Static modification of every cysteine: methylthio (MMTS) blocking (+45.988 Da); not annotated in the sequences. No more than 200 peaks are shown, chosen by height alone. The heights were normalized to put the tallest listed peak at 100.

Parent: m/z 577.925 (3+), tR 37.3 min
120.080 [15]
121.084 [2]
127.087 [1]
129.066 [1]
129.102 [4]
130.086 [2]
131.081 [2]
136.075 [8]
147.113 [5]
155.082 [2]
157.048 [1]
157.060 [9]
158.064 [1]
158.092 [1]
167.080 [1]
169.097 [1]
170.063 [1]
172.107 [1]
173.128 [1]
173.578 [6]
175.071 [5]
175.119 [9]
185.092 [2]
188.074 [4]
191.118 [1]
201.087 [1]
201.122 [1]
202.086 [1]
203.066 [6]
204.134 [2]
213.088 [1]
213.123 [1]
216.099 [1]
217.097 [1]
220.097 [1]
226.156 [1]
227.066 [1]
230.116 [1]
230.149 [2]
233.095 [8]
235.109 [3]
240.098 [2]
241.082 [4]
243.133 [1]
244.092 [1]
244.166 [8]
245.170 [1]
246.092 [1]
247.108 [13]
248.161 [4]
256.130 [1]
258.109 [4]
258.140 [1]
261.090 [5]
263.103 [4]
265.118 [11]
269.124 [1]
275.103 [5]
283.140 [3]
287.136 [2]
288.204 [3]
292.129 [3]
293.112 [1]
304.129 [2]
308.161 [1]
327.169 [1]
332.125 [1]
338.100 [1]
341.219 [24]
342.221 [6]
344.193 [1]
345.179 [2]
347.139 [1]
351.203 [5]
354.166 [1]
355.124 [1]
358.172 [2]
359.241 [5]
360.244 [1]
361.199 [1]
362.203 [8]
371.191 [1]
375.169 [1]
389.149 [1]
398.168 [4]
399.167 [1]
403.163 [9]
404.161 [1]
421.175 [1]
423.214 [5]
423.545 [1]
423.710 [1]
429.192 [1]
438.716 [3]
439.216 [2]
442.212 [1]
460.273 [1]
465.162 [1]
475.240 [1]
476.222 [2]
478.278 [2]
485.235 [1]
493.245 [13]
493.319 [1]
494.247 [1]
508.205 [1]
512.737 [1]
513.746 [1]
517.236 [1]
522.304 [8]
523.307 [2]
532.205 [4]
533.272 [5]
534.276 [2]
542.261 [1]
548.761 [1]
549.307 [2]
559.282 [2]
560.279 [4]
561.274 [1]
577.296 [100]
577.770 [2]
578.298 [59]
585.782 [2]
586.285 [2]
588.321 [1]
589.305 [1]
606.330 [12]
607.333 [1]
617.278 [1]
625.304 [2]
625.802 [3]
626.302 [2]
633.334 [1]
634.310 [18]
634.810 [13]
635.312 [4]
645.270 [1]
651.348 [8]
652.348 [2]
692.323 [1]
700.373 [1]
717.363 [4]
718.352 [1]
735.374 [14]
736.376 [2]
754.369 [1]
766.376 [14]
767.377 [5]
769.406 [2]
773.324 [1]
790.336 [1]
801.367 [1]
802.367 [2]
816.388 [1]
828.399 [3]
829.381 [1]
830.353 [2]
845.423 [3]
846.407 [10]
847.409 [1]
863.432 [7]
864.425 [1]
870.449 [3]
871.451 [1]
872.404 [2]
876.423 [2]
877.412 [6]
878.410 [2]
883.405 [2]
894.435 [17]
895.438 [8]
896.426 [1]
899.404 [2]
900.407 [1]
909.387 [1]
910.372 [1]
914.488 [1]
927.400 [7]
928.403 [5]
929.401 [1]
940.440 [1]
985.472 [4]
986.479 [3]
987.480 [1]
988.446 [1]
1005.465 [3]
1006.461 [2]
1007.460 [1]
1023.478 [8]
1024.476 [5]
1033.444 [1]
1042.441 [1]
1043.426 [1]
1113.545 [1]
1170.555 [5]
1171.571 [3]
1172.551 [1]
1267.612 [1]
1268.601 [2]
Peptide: SDFDPGQDTYQHPPK
Probability correct: 0.99
Modifications: none | Formula: C76H106N20O27 | Calculated monoisotopic mass: 1730.7536 Da | Backbone bonds with an ion: 12 of 14 | Order not shown by the fragments: S1-D2, F3-D4
Ion assignments:
120.08 Imm-F
121.08 Imm-F isotope
129.10 y1-18
130.09 y1-17
136.08 Imm-Y
147.11 y1
175.07 a2
203.07 b2
226.16 y2-18
244.17 y2
245.17 y2 isotope
283.14 int PGQ
332.13 b3-18
341.22 y3
342.22 y3 isotope
398.17 int DPGQ
399.17 int DPGQ isotope
429.19 int YQH
465.16 b4
478.28 y4
493.25 y8(2+)
508.21 int QDTY
548.76 y9-17(2+)
585.78 y10(2+)
586.29 y10(2+) isotope
589.31 y5-17
606.33 y5
607.33 y5 isotope
625.30 y11-18(2+)
625.80 y11-17(2+)
626.30 y11-17(2+) isotope
634.31 y11(2+)
634.81 y11(2+) isotope
635.31 y11(2+) 2nd isotope
769.41 y6
870.45 y7
871.45 y7 isotope
985.47 y8
986.48 y8 isotope
987.48 y8 2nd isotope
1113.55 y9
1170.56 y10
1267.61 y11

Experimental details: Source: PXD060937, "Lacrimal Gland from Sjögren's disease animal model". The sample originates from Mus musculus. Recorded for this sample: material: lacrimal gland; strain: NOR/LtJ (NOD-derived); health: Sjögren's disease model (dry eye); time: 38 weeks of age; extract: urea lysate, S-Trap tryptic digest. The protease here was trypsin. Fragmentation: HCD; instrument: Orbitrap Fusion ETD.